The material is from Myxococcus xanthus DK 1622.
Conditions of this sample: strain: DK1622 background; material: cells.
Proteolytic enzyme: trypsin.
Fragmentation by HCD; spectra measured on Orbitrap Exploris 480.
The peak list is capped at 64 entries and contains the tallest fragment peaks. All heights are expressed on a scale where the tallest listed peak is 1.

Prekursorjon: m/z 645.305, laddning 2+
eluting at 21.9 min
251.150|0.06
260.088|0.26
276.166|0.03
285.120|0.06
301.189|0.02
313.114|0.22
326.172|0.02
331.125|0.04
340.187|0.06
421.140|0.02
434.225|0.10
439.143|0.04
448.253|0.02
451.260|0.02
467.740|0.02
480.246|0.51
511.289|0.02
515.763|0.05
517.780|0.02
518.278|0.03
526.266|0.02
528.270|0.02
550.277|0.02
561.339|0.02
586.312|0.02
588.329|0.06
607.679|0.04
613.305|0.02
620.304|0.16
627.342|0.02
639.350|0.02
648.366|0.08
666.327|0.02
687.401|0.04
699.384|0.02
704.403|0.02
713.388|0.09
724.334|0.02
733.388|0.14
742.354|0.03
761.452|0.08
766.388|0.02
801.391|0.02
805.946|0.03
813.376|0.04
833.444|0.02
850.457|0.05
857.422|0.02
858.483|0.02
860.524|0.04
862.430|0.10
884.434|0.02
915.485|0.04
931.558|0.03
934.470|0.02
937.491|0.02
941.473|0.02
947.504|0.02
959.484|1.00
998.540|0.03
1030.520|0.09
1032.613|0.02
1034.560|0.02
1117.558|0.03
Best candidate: DGSAPEIWSEAK (99%)
Monoisotopic mass: 1288.5935 Da
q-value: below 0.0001
From protein: Terpene synthase (MXAN_6247, Q1CYZ7)
Position in protein: 49-60
Organism: Myxococcus xanthus
Precursor neutral mass: 1288.595 Da
Residues whose order the peaks leave open: D1-G2, S9-K12
Identified fragments: 959.484 = y8; 480.246 = y8++; 260.088 = b3; 313.114 = b4-H2O; 620.304 = y5; 733.388 = y6; 862.430 = y7; 434.225 = y4; 1030.520 = y9; 340.187 = internal PEI; 515.763 = y9++; 331.125 = b4; 1117.558 = y10; 550.277 = y10-H2O++; 941.473 = y8-H2O; 526.266 = internal PEIW
Probably mixed in: HLTYKEQTAVLSIATTR [z=3] - 251.150 = b2; 276.166 = y2; 448.253 = y4; 561.339 = y5; 648.366 = y6; 761.452 = y7; 860.524 = y8; 931.558 = y9; 1032.613 = y10